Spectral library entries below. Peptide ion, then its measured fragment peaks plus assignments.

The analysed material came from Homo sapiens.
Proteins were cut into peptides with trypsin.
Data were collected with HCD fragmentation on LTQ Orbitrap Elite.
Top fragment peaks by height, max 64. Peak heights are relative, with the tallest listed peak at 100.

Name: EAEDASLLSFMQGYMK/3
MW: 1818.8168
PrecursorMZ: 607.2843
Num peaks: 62
120.081 100 Imm-F
129.102 9 y1-H2O
130.086 11 y1-NH3
131.776 5
136.075 28 Imm-Y
147.112 27 y1
155.081 23
159.092 6
173.092 11 a2
173.128 11 int SL-CO
183.076 17 b2-H2O
200.141 6
201.086 8 b2
201.122 12 int SL
203.117 5
207.112 23 int SF-CO
235.106 7 int SF
245.077 8 int ED
251.120 7
256.093 8 int DAS-H2O
260.104 13 int MQ
270.612 5
274.105 9 int DAS
278.152 18 y2
298.099 8
312.117 13 b3-H2O
316.110 10
317.125 8 int MQG
349.152 7 int QGY
387.150 6 int AEDA
427.145 22 b4-H2O
441.214 15 y3
445.158 7 b4
456.174 7
498.244 33 y4
499.230 6
514.174 8
516.183 8
549.198 7
551.233 6
567.202 22
568.194 7
585.206 25 b6-H2O
599.262 5
603.225 13 b6
609.272 24 y5-NH3
610.264 8
626.299 30 y5
627.276 16
657.252 5
680.287 11
698.298 14 b7-H2O
716.305 7 b7
738.313 6
754.378 8
756.325 18
757.334 61 y6
855.397 22
904.399 26 y7
968.476 11
991.435 60 y8
1104.516 13 y9
Certainty: probable, 90%

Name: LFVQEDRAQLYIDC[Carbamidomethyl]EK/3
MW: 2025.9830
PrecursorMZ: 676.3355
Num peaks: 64
120.081 72 Imm-F
129.102 23 y1-H2O
130.086 10 y1-NH3
133.043 7 Imm-C(cam)
136.076 19 Imm-Y
147.113 13 y1
211.107 4
219.149 10 int FV-CO
228.133 5 int VQ
233.165 100 a2
233.195 4
247.145 5 int FV
258.143 7 y2-H2O
261.160 52 b2
262.085 5 int C[Carbamidomethyl]E-CO
276.154 8 y2
290.080 4 int C[Carbamidomethyl]E
326.169 4
419.155 4 y3-NH3
436.186 32 y3
470.307 6
470.739 4
493.314 4
544.270 5 b9^2
550.927 5
551.212 36 y4
557.358 8
623.805 3
624.049 4
648.321 12 y10^2
664.293 27 y5
666.327 4
705.836 20 y11^2
711.323 3
728.336 4
761.350 4 y12-H2O^2
770.361 23 y12^2
825.378 9 y13-H2O^2
825.878 22 y13-NH3^2
827.367 24 y6
828.361 5
834.388 57 y13^2
841.413 5
869.381 10
869.864 3
876.409 4 b14^2
883.923 71 y14^2
940.468 18
957.456 20 y15^2
974.471 5
1004.485 7
1087.544 8 b9
1089.562 5
1103.548 9
1104.533 8
1139.526 3 y9
1147.606 6
1216.627 8
1232.595 8
1331.648 13
1491.654 4
1522.674 4 y12-NH3
1544.321 3
1621.709 4
Certainty: secure, 99%